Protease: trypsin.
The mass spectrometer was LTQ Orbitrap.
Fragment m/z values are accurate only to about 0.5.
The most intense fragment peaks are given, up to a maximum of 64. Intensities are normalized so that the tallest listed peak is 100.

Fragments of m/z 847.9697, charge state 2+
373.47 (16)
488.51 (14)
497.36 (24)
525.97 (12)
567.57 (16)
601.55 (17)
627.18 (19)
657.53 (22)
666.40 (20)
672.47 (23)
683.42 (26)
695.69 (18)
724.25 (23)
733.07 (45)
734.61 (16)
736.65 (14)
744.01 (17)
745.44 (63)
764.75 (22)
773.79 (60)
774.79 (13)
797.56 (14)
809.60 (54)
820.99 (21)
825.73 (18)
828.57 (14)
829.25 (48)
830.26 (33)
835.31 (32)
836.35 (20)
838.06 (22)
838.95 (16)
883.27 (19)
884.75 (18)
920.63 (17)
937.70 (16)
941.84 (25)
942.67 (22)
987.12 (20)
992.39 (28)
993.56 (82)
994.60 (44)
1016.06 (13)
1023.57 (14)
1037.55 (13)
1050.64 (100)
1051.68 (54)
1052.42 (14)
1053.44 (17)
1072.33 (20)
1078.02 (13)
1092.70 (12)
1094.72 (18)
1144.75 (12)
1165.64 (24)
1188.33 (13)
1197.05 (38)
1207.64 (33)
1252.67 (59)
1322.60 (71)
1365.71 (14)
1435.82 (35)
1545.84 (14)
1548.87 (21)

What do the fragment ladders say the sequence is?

The precursor at m/z 847.9697, charge 2+, has a neutral mass of 1693.925 Da.

y series | from C-terminus | start H2O + H+ (19.018):
y ion 672.47: +653.45 = a gap, left open
y ion 809.60: +137.13 = H
y ion 937.70: +128.10 = K/Q
y ion 1050.64: +112.94 = L/I
y ion 1165.64: +115.00 = D
y ion 1252.67: +87.03 = S
y ion 1365.71: +113.04 = L/I
Mass difference, last y ion to MH+: 329.22 = a gap, left open

Reading from the N-terminal end, the b series starts at a proton (1.007):
b ion 1023.57: +1022.56 = a gap, left open
b ion 1207.64: +184.07 = maybe A + L/I, or P + S; order not shown
b ion 1322.60: +114.96 = D
b ion 1435.82: +113.22 = L/I
b ion 1548.87: +113.05 = L/I
Gap from the last b ion to MH+ - H2O: 128.05 = K/Q

Sequence with mass gaps: [329.22 Da]LSDL(K/Q)H[184.07 Da]DLL(K/Q). Leu and Ile weigh the same, so both are written L.

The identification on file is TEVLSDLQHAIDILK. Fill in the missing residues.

329.22 Da is TEV, whose residues add up to 329.159.
184.07 Da is AI, whose residues add up to 184.121.
Peptide mass: 1693.925 Da (calculated).

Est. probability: 99%
Ion assignments: [(525.97, "y(9)++"), (627.18, "y(11)++ or b(6)-H2O"), (672.47, "y(6)"), (683.42, "y(12)++"), (733.07, "y(13)++"), (797.56, "y(14)++"), (809.60, "y(7)"), (937.70, "y(8)"), (1023.57, "b(9)"), (1050.64, "y(9)"), (1051.68, "y(9) isotope"), (1165.64, "y(10)"), (1207.64, "b(11)"), (1252.67, "y(11)"), (1322.60, "b(12)"), (1365.71, "y(12)"), (1435.82, "b(13)"), (1548.87, "b(14)")]